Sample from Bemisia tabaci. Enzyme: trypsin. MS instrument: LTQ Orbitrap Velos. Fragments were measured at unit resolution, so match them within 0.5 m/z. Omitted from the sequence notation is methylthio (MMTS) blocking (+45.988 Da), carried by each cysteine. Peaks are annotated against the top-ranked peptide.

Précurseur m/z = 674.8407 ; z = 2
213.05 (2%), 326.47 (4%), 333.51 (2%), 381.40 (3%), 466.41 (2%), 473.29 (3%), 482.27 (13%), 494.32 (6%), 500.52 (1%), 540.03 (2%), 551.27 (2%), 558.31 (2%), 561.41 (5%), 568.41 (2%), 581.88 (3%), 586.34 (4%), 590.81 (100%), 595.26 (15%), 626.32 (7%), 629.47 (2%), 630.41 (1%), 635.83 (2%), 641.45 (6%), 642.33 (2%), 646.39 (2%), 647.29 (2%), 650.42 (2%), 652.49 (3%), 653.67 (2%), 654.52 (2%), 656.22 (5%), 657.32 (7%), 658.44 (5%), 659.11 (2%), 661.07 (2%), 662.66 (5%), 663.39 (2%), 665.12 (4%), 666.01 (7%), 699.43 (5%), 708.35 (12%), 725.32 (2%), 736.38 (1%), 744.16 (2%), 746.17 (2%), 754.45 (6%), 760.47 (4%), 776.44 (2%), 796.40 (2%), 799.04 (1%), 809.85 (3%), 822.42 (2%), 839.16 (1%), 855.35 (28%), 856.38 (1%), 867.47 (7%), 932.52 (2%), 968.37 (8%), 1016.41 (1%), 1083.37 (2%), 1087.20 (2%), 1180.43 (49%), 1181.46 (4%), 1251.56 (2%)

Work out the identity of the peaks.
466.41 a5; 482.27 y4; 494.32 b5; 590.81 y10++; 595.26 y5; 626.32 y11++; 641.45 b6; 642.33 b6 M+1; 666.01 precursor-H2O++; 708.35 y6; 754.45 b7; 855.35 y7; 856.38 y7 M+1; 867.47 b8; 968.37 y8; 1180.43 y10; 1181.46 y10 M+1

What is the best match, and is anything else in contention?
PAPDIFLICASR (high, 99%)

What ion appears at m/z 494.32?
Peak at m/z 494.32, assigned b5: the first 5 residues (PAPDI), charge 1+.